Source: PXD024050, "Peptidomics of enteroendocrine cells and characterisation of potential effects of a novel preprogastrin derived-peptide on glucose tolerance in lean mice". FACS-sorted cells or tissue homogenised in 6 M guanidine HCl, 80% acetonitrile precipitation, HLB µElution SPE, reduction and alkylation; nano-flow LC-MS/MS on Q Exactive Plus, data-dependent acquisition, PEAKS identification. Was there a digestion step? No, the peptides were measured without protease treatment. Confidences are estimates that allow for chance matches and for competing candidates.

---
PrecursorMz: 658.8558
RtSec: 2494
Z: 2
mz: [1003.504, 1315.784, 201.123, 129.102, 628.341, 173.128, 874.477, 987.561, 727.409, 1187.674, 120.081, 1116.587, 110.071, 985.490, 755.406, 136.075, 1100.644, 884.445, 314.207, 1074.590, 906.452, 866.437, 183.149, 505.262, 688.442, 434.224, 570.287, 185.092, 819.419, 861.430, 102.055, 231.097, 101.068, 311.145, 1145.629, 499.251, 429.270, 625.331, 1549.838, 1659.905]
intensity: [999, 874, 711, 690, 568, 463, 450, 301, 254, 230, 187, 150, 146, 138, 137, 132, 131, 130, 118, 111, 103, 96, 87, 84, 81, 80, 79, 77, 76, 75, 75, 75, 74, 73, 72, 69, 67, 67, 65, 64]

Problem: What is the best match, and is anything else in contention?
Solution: SLLPSSNLAGKET
Match confidence: firm, 99%

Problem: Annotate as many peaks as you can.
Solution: 102.055: y_1-H2O, 173.128: a_2, 201.123: b_2, 231.097: y_2-H2O, 314.207: b_3, 434.224: y_4, 499.251: internal-PSSNL, 505.262: y_5, 570.287: internal-PSSNLA, 819.419: y_8, 906.452: y_9, 985.490: y_10-H2O, 1003.504: y_10, 1116.587: y_11
Probable second peptide in the scan: KSILFVPTSAPR/2 at m/z 658.39, with 628.341: y_6, 688.442: b_6, 727.409: y_7, 874.477: y_8, 987.561: y_9, 1100.644: y_10, 1187.674: y_11